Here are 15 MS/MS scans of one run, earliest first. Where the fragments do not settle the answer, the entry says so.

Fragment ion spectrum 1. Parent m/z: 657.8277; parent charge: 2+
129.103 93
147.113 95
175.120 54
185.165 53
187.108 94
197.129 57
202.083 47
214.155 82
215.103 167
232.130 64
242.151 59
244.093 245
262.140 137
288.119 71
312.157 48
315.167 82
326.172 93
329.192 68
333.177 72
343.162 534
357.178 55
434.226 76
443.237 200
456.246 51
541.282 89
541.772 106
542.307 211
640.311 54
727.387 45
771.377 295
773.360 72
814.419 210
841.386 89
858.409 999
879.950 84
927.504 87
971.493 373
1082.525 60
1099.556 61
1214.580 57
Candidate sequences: no confident match

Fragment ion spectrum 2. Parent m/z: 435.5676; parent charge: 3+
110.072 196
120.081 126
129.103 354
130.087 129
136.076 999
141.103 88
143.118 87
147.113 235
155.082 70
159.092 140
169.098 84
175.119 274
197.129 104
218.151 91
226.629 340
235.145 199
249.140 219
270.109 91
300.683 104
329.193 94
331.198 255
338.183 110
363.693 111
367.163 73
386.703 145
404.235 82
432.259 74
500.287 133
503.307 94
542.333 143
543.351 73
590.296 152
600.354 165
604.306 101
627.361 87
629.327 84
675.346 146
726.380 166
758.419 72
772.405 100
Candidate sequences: {"KWMKTEGGAPAK via the M+1 peak": "85%"}
Molecular formula: C58H94N16O16S
Calculated mass: 1302.6754 Da
Backbone bonds with an ion: 4 of 11
Peak labels: 129.103 = y1-18, 147.113 = y1, 159.092 = imm. W, 500.287 = y6, 130.087 = y1-17, 338.183 = b5^2+, 218.151 = y2, 629.327 = y7

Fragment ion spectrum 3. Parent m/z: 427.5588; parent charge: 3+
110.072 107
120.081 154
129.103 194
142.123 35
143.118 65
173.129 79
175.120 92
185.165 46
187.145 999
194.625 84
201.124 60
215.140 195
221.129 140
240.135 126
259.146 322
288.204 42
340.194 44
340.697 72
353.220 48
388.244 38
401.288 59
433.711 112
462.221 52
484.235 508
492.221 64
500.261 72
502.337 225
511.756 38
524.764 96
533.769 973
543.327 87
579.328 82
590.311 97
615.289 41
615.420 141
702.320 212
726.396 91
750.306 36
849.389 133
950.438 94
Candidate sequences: unidentified

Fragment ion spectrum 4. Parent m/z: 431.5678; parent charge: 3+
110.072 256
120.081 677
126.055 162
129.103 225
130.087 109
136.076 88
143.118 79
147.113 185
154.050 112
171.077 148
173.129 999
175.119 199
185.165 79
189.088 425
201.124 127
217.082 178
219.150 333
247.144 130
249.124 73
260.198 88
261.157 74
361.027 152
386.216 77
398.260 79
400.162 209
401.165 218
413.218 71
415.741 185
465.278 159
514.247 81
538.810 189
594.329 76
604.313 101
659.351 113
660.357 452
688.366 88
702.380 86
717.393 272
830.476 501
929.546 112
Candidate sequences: {"SEFVILRD(+57.02)EK": "45%", "SEFVILRDE(+57.02)K": "25%"}
These differ only in where the modification sits.
Peak labels under the best match: 120.081 = imm. F, 830.476 = y6, 189.088 = a2, 717.393 = y5, 129.103 = y1-18, 538.810 = y8^2+, 147.113 = y1, 415.741 = y6^2+, 217.082 = b2, 465.278 = y7^2+, 929.546 = y7, 130.087 = y1-17, 604.313 = y4, 594.329 = y9-18^2+

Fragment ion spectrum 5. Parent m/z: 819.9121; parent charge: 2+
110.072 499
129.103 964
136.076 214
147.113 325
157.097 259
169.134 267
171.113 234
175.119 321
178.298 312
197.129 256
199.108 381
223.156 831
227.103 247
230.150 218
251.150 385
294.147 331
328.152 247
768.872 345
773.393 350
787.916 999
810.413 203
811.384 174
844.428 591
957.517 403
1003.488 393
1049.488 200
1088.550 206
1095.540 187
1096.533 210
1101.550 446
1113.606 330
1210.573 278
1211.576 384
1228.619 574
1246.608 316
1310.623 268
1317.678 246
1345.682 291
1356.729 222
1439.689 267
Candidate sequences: {"E(+57.02)RIEFLNEASVM(+15.99)K": "15%", "ERIEFLNE(+57.02)ASVM(+15.99)K": "5%", "ERIE(+57.02)FLNEASVM(+15.99)K": "5%"}
These differ only in where the modification sits.
Peak labels under the best match: 787.916 = precursor-64^2+, 129.103 = y1-18, 1228.619 = b10-18, 294.147 = y2, 147.113 = y1, 1246.608 = b10, 1345.682 = b11, 1317.678 = a11, 230.150 = y2-64, 1088.550 = b8

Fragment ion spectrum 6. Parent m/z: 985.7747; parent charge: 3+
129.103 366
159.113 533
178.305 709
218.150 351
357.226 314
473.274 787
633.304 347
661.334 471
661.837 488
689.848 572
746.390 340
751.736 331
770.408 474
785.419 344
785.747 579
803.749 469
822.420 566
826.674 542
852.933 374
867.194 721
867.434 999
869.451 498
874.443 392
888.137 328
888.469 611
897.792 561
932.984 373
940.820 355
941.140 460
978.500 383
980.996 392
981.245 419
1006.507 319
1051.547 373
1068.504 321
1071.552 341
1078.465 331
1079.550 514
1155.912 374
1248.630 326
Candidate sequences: {"SVEDNYIVLNKDDNEEC(+57.02)GDIC(+57.02)PGTAK": "60%"}
Peak labels: 473.274 = y5, 159.113 = a2, 129.103 = y1-18, 218.150 = y2, 633.304 = y6, 746.390 = y7, 1078.465 = y10

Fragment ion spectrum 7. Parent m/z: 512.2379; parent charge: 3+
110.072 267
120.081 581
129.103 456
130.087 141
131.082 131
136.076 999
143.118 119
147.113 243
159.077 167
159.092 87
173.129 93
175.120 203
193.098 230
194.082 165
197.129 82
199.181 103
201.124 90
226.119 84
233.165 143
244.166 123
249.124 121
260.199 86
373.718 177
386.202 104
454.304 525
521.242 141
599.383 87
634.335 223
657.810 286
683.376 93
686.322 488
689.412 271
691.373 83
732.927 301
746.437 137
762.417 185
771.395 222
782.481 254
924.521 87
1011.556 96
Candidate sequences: {"YGD(+57.02)EELHLC(+57.02)VSR": "35%", "YGDEE(+57.02)LHLC(+57.02)VSR": "20%", "YGDE(+57.02)ELHLC(+57.02)VSR": "20%"}
These differ only in where the modification sits.
Peak labels under the best match: 136.076 = imm. Y, 686.322 = y11^2+, 657.810 = y10^2+, 110.072 = imm. H, 193.098 = a2, 634.335 = y5, 771.395 = y6, 175.120 = y1, 386.202 = y6^2+

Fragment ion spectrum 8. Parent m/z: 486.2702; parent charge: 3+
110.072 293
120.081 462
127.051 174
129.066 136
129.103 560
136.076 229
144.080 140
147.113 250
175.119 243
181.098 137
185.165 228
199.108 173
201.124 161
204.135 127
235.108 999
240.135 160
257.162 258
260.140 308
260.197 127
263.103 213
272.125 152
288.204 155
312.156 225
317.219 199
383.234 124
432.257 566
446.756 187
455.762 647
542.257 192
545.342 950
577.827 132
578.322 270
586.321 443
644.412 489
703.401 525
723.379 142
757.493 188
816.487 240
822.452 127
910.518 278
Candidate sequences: {"(+57.02)-NLQEVLGEEKLK": "25%", "NLQE(+57.02)VLGEEKLK": "10%"}
These differ only in where the modification sits.
Peak labels under the best match: 129.103 = y1-18, 703.401 = y6, 578.322 = y10-17^2+, 257.162 = a2, 147.113 = y1, 816.487 = y7, 542.257 = b4, 577.827 = y10-18^2+, 260.197 = y2

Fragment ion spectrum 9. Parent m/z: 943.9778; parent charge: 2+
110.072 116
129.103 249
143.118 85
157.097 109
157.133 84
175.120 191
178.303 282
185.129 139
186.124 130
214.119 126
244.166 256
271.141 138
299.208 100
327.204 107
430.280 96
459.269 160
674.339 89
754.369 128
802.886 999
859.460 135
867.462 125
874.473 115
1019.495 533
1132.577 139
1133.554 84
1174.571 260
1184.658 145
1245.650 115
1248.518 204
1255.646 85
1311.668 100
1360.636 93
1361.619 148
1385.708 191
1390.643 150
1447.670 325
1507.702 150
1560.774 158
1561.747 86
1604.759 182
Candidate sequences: {"GVGIISE(+57.02)GNETVEDIAAR": "65%", "GVGIISEGNE(+57.02)TVEDIAAR": "10%"}
These differ only in where the modification sits.
Peak labels under the best match: 1447.670 = y13, 1174.571 = y11, 129.103 = a2, 175.120 = y1, 186.124 = a3, 214.119 = b3, 874.473 = y8, 157.097 = b2, 327.204 = b4, 299.208 = a4, 430.280 = y4, 1360.636 = y12

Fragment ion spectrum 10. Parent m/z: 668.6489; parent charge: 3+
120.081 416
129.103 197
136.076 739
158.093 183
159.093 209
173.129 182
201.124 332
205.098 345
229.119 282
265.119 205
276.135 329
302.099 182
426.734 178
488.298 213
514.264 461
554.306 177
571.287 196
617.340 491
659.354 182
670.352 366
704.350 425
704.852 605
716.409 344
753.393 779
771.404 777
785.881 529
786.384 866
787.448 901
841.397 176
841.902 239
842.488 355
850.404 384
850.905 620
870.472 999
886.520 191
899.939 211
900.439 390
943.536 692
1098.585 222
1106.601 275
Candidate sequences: not identified

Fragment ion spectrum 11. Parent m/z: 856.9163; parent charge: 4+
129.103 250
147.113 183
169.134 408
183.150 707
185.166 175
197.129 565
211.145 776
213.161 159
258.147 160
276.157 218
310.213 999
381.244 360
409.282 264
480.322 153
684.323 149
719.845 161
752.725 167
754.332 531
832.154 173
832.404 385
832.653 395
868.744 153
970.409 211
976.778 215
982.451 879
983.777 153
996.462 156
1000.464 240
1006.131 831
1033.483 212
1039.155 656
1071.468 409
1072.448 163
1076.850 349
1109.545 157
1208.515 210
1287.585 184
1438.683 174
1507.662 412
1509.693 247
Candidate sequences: no peptide assigned

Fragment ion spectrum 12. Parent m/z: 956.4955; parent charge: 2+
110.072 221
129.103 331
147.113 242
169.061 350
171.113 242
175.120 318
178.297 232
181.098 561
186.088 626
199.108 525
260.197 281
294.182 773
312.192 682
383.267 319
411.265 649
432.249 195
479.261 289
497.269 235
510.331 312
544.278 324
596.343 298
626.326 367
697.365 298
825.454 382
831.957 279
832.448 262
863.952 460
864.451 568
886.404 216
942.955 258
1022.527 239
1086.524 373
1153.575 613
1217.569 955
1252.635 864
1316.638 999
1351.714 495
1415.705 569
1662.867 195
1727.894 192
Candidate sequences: {"GQPTLVVMELM(+15.99)AH(+57.02)GDLK": "35%"}
Peak labels: 1316.638 = y11, 1217.569 = y10, 1252.635 = y11-64, 294.182 = PTL-18 internal, 312.192 = PTL internal, 186.088 = b2, 1153.575 = y10-64, 1415.705 = y12, 864.451 = y15^2+ isotope, 181.098 = PT-18 internal, 199.108 = PT internal, 1351.714 = y12-64, 863.952 = y15^2+, 1086.524 = y9, 626.326 = y5, 169.061 = b2-17, 129.103 = y1-18, 510.331 = PTLVV internal, 697.365 = y6, 596.343 = b6, 479.261 = b5-18, 260.197 = y2, 171.113 = PT-28 internal, 147.113 = y1, 1022.527 = y9-64, 497.269 = b5, 110.072 = imm. H, 432.249 = y4

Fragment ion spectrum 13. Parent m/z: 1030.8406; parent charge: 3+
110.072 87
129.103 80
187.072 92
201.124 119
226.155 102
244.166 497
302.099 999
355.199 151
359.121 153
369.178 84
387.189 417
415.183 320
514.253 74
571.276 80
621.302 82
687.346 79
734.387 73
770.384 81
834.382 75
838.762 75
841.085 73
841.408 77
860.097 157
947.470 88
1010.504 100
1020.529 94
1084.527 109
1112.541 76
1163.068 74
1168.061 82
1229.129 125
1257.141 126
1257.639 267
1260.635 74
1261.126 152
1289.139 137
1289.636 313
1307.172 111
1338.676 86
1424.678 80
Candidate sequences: {"ADDIVGPVTH(+57.02)EIFENNVVHLM(+15.99)WQEPK": "15%", "ADDIVGPVTHEIFE(+57.02)NNVVHLM(+15.99)WQEPK": "10%", "ADDIVGPVTHE(+57.02)IFENNVVHLM(+15.99)WQEPK": "10%"}
These differ only in where the modification sits.
Peak labels under the best match: 302.099 = b3, 244.166 = y2, 387.189 = a4, 415.183 = b4, 1289.636 = y21^2+ isotope, 1257.639 = y21-64^2+ isotope, 1261.126 = y20^2+ isotope, 355.199 = y3-18, 1289.139 = y21^2+, 1257.141 = y21-64^2+, 201.124 = VT internal, 1084.527 = y8, 226.155 = y2-18, 1020.529 = y8-64, 187.072 = b2, 947.470 = y7, 110.072 = imm. H, 1338.676 = y22^2+, 621.302 = PVTH(+57.02)E internal, 770.384 = y6-64, 129.103 = y1-18, 571.276 = b6, 687.346 = y5, 834.382 = y6, 1260.635 = y20^2+, 514.253 = b5, 734.387 = PVTH(+57.02)EI internal

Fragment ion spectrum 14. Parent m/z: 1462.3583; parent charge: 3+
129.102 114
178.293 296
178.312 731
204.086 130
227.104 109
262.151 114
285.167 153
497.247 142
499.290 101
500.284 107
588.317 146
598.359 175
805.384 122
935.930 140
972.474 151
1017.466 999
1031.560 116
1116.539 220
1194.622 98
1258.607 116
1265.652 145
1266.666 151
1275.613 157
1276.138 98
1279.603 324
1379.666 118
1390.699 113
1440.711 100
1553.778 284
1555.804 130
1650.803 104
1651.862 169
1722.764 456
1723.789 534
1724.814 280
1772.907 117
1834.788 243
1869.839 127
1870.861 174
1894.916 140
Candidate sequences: {"RQPDGPLGPLYASSNPEYLSASDVFPC(+57.02)SVYVPDEWEVSR via the M+1 peak": "85%"}
Molecular formula: C196H287N49O64S
Calculated mass: 4383.0430 Da
Backbone bonds with an ion: 14 of 38
Peak labels: 1017.466 = y8, 1723.789 = b32-18^2+, 1722.764 = y14, 1279.603 = y10, 1553.778 = b15, 1724.814 = y30-18^2+, 1116.539 = y9, 285.167 = b2, 1266.666 = b12 isotope, 1265.652 = b12, 497.247 = b4, 1869.839 = y15, 805.384 = y6, 1031.560 = b10, 262.151 = y2, 227.104 = PE internal, 1650.803 = b16, 1194.622 = b11

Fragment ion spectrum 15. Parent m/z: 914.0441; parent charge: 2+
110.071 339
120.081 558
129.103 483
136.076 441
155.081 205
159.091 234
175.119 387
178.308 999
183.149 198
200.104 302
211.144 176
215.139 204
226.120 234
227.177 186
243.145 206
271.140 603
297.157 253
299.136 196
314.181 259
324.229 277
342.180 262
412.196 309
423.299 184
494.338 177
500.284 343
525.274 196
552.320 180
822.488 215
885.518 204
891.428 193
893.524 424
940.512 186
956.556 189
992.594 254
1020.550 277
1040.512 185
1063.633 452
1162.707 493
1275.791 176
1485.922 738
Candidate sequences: {"GAAAAPLLVAVAALLLGAAGH": "99%"}
Molecular formula: C84H143N23O22
Calculated mass: 1826.0778 Da
Backbone bonds with an ion: 11 of 20
Peak labels: 1485.922 = y16, 271.140 = b4, 1162.707 = y13, 1063.633 = y12, 893.524 = y10, 110.071 = imm. H, 412.196 = y5, 200.104 = b3, 324.229 = PLL internal, 342.180 = b5, 314.181 = a5, 992.594 = y11, 822.488 = y9, 243.145 = a4, 183.149 = PL-28 internal, 525.274 = y6, 227.177 = LL internal, 423.299 = PLLV internal, 552.320 = b7, 494.338 = PLLVA internal, 211.144 = PL internal, 1275.791 = y14

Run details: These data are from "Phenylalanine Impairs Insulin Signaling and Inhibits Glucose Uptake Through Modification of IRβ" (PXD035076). This one is from Homo sapiens. The study asks whether phenylalanine impairs insulin signalling by modifying the insulin receptor. FLAG-tagged insulin receptor was expressed in HepG2 cells grown without or with methyl-phenylalanine, immunoprecipitated and analysed by LC-MS/MS to detect phenylalanylation of lysine 1057/1079 of the receptor beta chain. Sample details: strain: HepG2; material: cells; genotype: ectopic expression of FLAG-tagged insulin receptor; extract: anti-FLAG immunoprecipitation of insulin receptor, on-bead trypsin digest. Digestion was done with trypsin. Data were collected with HCD fragmentation on Orbitrap Fusion Lumos.